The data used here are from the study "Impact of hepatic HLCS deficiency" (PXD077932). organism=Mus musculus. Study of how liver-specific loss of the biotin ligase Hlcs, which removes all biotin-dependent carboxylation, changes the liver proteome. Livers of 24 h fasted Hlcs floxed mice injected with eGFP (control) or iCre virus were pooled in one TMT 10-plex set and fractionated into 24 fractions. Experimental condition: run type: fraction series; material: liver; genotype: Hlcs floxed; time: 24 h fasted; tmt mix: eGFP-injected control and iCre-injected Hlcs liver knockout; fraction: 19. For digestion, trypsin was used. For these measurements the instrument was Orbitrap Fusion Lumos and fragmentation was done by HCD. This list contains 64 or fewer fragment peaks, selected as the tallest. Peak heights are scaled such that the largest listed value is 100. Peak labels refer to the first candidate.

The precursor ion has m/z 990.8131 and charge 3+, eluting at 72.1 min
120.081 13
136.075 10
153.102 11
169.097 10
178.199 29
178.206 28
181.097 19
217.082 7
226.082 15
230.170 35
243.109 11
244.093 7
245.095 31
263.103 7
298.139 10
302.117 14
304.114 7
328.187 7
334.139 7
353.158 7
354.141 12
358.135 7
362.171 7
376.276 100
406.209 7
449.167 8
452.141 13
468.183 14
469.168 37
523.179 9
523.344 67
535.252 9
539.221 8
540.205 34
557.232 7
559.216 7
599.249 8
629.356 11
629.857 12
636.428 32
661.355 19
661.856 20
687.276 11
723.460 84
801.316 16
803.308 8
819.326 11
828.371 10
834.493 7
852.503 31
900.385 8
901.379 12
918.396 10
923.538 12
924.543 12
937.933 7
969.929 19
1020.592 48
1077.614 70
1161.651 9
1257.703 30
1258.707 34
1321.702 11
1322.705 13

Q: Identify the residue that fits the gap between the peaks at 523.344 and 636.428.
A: For a gap of 113.084, the match is leucine or isoleucine (L/I), with residue mass 113.084.

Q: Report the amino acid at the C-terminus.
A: Lysine [K].

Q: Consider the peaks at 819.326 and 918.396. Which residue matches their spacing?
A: Gap 99.070: valine (V), residue mass 99.068.

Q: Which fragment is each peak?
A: {"y1+ +K[+229.1629]": 376.276, "y2+ +F": 523.344, "y3+ +L": 636.428, "y4+ +S": 723.460, "y5+ +E": 852.503, "y6+ +A": 923.538, "y7+ +P": 1020.592, "y8+ +G": 1077.614, "y10+ +PM[+15.9949]": 1321.702, "y10++": 661.355, "b2+ +QN": 243.109, "b5+ +QDA": 557.232, "b7+ +FD": 819.326, "b8+ +V": 918.396, "y5-H2O+": 834.493, "y10-CH4SO+": 1257.703, "y10-CH4SO++": 629.356, "b2-NH3+": 226.082, "b3-H2O+": 353.158, "b3-NH3+": 354.141, "b4-H2O+": 468.183, "b4-NH3+": 469.168, "b5-H2O+": 539.221, "b5-NH3+": 540.205, "b6-NH3+": 687.276, "b7-H2O+": 801.316, "b8-H2O+": 900.385, "internal PA": 169.097, "internal TD": 217.082, "internal QD": 244.093, "internal PM[+15.9949]": 245.095, "internal FD": 263.103, "internal PAE": 298.139, "internal PM[+15.9949]G": 302.117, "internal TDS": 304.114, "internal DVI": 328.187, "internal DAF": 334.139, "internal NQD": 358.135, "internal FDV": 362.171, "internal DAFD": 449.167, "internal PM[+15.9949]GPAE": 599.249, "Imm-F": 120.081, "tag ion": 230.170, "y10-CH4SO++ isotope": 629.857, "y10++ isotope": 661.856, "y6+ isotope": 924.543, "y10-CH4SO+ isotope": 1258.707, "y10+ isotope": 1322.705}

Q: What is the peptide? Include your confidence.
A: {"QNQDAFDVIITDSSDPM[+15.9949]GPAESLFK[+229.1629]": "95%"}